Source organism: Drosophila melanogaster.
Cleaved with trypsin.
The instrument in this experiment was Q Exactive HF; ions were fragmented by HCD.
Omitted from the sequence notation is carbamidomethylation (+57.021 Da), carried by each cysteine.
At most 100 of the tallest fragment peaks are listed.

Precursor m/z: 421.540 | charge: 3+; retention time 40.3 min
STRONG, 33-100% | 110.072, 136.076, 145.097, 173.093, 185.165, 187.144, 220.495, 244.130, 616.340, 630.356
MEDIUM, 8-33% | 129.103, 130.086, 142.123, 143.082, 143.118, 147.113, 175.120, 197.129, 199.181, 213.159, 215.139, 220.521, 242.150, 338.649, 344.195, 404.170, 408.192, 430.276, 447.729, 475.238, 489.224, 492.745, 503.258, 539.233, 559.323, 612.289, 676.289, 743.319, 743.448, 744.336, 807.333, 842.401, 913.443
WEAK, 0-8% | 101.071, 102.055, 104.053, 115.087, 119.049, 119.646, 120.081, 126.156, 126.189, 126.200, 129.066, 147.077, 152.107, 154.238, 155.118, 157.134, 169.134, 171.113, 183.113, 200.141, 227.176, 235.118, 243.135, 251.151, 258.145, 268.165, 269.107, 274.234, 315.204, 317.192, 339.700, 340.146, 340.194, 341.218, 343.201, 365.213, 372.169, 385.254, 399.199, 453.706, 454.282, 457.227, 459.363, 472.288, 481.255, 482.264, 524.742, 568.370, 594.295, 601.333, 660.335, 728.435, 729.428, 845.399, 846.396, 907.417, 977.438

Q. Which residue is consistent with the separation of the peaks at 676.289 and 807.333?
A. The difference is 131.044, which corresponds to methionine (M), residue mass 131.040.

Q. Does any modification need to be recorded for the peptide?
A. Yes - oxidation on M11.

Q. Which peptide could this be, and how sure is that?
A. ITAAVMHMGGM[+15.9949]K (98%)

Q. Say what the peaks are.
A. y1 +K 147.113 | y4 +GGM[+15.9949] 408.192 | y5 +M 539.233 | y6 +H 676.289 | y6(2+) 338.649 | y7 +M 807.333 | y7(2+) 404.170 | y8(2+) +V 453.706 | y9 +A 977.438 | y9(2+) 489.224 | y10(2+) +A 524.742 | b2 +IT 215.139 | y1-18 129.103 | y1-17 130.086 | y4-64 344.195 | y5-64 475.238 | y6-64 612.289 | y7-64(2+) 372.169 | y8-64 842.401 | y9-64 913.443 | y9-64(2+) 457.227 | y10-64(2+) 492.745 | b2-18 197.129 | b3-18 268.165 | a2 187.144 | int(AAV) 242.150 | int(TAA) 244.130 | int(TAAV) 343.201 | immonium M 104.053 | immonium H 110.072

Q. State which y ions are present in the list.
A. y1, y4, y5, y6, y7, y8, y9 and y10.